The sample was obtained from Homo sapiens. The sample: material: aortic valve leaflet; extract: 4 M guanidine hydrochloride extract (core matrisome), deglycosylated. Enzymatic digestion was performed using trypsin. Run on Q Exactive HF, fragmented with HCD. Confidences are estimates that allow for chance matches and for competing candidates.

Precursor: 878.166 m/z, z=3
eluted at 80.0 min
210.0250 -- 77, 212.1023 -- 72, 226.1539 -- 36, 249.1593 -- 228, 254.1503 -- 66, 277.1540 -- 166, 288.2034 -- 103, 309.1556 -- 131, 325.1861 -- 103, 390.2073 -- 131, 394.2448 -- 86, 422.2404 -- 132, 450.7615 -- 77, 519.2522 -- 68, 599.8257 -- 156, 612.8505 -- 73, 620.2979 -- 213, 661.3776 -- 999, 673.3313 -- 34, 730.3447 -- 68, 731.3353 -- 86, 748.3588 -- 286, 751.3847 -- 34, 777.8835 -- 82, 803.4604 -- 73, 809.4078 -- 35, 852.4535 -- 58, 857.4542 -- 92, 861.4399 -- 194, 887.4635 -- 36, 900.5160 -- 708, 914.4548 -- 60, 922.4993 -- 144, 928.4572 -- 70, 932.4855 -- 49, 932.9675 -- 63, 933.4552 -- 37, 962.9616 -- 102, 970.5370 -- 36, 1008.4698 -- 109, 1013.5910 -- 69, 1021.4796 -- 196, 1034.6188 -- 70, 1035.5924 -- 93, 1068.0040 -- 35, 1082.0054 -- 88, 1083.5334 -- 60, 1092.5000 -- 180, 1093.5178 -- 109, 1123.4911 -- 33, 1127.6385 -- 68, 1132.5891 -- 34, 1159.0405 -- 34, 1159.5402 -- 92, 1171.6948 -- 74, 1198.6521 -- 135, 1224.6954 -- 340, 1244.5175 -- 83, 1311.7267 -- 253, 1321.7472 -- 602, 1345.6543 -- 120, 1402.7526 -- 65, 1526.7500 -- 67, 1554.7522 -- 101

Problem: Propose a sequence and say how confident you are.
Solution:
1) LYISKN[+0.9840]HLVEIPPNLPSSLVELR (90%)

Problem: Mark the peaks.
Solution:
ion	m/z
y2	288.20
y7	803.46
y8	900.52
y8^2+	450.76
y9	1013.59
y10	1127.64
y11	1224.70
y11^2+	612.85
y12	1321.75
y12^2+	661.38
b2	277.15
b7	857.45
b8	970.54
b10	1198.65
b10^2+	599.83
b11	1311.73
a2	249.16
int PN	212.10
int PPN	309.16
int PNL	325.19
int IPPN	422.24

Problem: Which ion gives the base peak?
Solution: What appears at m/z 661.3776 is y12^2+, namely the last 12 residues (PPNLPSSLVELR), charge 2+.